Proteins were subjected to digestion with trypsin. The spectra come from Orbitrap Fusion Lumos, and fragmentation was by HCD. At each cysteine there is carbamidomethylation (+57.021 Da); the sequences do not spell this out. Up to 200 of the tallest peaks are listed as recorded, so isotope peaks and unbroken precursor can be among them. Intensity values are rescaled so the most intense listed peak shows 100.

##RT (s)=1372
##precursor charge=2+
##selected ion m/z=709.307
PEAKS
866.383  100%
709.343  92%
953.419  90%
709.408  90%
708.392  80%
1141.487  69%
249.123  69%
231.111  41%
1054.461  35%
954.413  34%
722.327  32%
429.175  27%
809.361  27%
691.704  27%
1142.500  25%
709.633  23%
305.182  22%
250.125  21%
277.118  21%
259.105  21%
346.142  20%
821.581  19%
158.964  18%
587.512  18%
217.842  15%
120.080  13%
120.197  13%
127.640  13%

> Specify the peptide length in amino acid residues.
Number of residues: 14.

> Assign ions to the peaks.
m/z 120.080: immonium F
m/z 249.123: a2
m/z 250.125: a2 isotope
m/z 259.105: b2-H2O
m/z 277.118: b2
m/z 305.182: y3
m/z 346.142: b3-H2O
m/z 722.327: y7
m/z 809.361: y8
m/z 866.383: y9
m/z 953.419: y10
m/z 1054.461: y11
m/z 1141.487: y12
m/z 1142.500: y12 isotope

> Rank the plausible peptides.
EFSTSGSSNTDTGK - 99%

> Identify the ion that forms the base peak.
Assignment for m/z 866.383: y9, i.e. the last 9 residues (GSSNTDTGK), charge 1+.

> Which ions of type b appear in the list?
b2.

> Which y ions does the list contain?
y3, y7, y8, y9, y10, y11 and y12.

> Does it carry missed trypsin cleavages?
No site was missed.